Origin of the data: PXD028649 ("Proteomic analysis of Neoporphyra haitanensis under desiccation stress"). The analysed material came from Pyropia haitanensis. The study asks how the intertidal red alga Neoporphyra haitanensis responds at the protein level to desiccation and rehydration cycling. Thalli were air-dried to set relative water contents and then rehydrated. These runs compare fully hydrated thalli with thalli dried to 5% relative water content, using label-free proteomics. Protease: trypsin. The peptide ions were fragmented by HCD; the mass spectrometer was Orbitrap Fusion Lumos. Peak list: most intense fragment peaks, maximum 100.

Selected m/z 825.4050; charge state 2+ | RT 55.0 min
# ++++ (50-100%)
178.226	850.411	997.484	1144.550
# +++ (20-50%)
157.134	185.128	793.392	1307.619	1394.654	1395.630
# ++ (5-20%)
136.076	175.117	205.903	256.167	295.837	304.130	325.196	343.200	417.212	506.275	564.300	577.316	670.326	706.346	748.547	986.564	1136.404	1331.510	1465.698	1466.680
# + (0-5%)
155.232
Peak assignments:
  175.12 y1 +R
  506.28 y4 +SMI
  577.32 y5 +A
  706.35 y6 +E
  793.39 y7 +S
  850.41 y8 +G
  997.48 y9 +F
  1307.62 y11 +YF
  1394.65 y12 +S
  1465.70 y13 +A
  185.13 b2 +AL
  256.17 b3 +A
  343.20 b4 +S
  1144.55 b11
  157.13 a2
  136.08 imm. Y
Top hit: ALASYFFGSEASMIR
Confidence: very strong
PTMs: none | Molecular formula: C75H112N18O22S | Theoretical neutral mass: 1648.7919 Da | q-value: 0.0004 | Neutral mass: 1648.795 Da | Stretches of unproven order: A1-L2, Y5-F6, S12-I14